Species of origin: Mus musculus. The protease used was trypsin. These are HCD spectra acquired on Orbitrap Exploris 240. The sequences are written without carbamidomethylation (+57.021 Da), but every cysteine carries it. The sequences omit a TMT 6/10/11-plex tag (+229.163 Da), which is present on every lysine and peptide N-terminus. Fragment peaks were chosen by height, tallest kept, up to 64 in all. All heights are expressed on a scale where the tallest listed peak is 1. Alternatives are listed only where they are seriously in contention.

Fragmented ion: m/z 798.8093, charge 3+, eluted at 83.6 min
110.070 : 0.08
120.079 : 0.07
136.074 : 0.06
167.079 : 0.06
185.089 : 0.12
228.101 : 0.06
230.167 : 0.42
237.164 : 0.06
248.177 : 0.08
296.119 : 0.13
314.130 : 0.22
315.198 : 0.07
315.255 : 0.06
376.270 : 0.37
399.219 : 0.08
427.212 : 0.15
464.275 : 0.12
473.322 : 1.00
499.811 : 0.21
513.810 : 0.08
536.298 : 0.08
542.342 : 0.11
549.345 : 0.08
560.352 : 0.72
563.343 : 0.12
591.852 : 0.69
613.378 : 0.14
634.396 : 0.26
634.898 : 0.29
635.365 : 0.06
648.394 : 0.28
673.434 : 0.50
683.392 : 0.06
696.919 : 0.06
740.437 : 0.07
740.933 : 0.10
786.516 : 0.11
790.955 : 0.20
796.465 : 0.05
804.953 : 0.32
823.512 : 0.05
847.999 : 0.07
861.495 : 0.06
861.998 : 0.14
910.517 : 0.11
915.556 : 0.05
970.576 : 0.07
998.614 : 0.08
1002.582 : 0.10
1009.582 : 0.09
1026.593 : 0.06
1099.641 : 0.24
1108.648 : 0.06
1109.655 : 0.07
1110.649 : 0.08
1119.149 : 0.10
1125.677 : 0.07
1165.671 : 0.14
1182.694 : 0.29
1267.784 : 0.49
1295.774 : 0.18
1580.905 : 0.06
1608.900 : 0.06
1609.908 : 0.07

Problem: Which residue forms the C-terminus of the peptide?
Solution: Lysine (K).

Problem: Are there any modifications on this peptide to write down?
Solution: Negative.

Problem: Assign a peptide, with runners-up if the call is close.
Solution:
- INSRLNVVGIPSEIISPK, 0.99

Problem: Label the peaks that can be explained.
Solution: {"y1 +K": 376.270, "y2 +P": 473.322, "y2++": 237.164, "y3 +S": 560.352, "y4 +I": 673.434, "y5 +I": 786.516, "y6 +E": 915.556, "y7 +S": 1002.582, "y8 +P": 1099.641, "y14++": 847.999, "y17++ +NSR": 1026.593, "b6++": 464.275, "b7++ +V": 513.810, "b8 +V": 1125.677, "b8++": 563.343, "b9 +G": 1182.694, "b9++": 591.852, "b10 +I": 1295.774, "b10++": 648.394, "b11++ +P": 696.919, "b12++ +S": 740.437, "b13 +E": 1608.900, "b13++": 804.953, "b14++ +I": 861.495, "y3-H2O": 542.342, "b4-NH3": 683.392, "b6-NH3": 910.517, "b7-NH3": 1009.582, "b8-NH3": 1108.648, "b9-NH3": 1165.671, "a1": 315.255, "a10": 1267.784, "a13": 1580.905, "int. PS-H2O": 167.079, "int. PS": 185.089, "int. PSE-H2O": 296.119, "int. PSE": 314.130, "int. IPSE": 427.212, "whole tag": 230.167, "b12++ iso1": 740.933, "b8-NH3 iso1": 1109.655, "b8-NH3 iso2": 1110.649, "b13 iso1": 1609.908}